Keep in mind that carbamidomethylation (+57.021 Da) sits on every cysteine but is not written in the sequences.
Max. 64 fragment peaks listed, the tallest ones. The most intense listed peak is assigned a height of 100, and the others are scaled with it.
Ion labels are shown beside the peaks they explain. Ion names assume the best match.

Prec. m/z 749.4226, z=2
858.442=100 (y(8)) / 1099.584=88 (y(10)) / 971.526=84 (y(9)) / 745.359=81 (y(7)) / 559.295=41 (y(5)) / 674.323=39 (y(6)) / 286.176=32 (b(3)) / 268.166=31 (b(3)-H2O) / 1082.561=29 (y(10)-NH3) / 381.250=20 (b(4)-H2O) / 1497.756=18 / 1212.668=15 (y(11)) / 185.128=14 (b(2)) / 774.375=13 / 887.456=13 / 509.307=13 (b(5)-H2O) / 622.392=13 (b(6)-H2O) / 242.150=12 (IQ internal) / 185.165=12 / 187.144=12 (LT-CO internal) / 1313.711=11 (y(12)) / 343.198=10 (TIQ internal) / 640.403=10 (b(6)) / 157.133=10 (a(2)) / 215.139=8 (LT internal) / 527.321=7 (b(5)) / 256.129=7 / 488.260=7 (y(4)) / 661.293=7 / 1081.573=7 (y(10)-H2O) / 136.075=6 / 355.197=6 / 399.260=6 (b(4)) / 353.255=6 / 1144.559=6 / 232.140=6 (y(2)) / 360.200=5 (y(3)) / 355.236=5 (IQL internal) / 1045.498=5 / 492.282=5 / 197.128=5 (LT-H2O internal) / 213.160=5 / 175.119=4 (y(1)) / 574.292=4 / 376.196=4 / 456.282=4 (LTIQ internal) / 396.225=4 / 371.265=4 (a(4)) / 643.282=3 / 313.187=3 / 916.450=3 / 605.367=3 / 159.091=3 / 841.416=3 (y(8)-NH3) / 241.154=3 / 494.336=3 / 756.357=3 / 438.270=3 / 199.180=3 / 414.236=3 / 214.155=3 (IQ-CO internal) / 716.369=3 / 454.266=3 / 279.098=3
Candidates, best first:
  ALTIQLLADAQQGR (confident)
Calculated monoisotopic mass: 1496.8311 Da; Precursor error: -0.3 ppm; Explained intensity: 82%; Bonds covered: 12 of 13; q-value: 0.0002; Neutral mass: 1496.831 Da; Residues the ladder does not order: A1-L2

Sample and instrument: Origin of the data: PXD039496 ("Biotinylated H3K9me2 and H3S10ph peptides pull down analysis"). Material from Mus musculus was analysed. Conditions of this sample: strain: EGFP-SSC cell line; material: spermatogonial stem cell lysate; treatment: H3S10ph peptide bait; time: 48 h differentiation co-culture; extract: biotin-streptavidin peptide pull-down, on-bead digest. Digestion was done with trypsin. Analysis was carried out on Orbitrap Fusion Lumos. Multiply charged fragments may be listed at their singly charged m/z, since the data were charge-deconvoluted.